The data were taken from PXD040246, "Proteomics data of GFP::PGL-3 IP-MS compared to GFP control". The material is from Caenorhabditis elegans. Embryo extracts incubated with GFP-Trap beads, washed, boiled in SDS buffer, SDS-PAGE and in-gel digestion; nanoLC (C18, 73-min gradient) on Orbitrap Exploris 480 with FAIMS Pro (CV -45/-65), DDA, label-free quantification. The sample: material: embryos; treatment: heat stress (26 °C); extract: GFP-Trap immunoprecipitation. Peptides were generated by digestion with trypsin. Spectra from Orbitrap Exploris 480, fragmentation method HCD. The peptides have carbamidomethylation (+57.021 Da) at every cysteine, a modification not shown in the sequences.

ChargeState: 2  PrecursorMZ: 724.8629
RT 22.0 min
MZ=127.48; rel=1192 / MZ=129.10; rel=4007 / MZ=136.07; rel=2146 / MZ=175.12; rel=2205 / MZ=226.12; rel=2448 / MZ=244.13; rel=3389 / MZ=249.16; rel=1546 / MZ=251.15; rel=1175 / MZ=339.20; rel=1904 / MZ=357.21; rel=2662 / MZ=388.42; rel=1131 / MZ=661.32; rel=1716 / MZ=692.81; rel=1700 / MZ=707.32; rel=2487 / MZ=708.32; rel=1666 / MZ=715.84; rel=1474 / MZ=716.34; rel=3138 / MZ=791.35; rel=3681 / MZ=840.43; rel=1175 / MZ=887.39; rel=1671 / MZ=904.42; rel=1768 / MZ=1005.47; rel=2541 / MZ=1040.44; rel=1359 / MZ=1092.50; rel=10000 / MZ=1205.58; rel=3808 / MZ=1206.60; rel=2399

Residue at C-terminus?
It is arginine (R).

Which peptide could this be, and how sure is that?
1. DKLSTLCQEAQR (firm, 99%)

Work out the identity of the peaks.
y1: 175.12
b2-H2O: 226.12
b2: 244.13
b3-H2O: 339.20
b3: 357.21
precursor-H2O^2: 715.84
precursor-NH3^2: 716.34
y6: 791.35
y7-NH3: 887.39
y7: 904.42
y8: 1005.47
y9: 1092.50
y10: 1205.58

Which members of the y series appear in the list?
y1, y6, y7, y8, y9 and y10.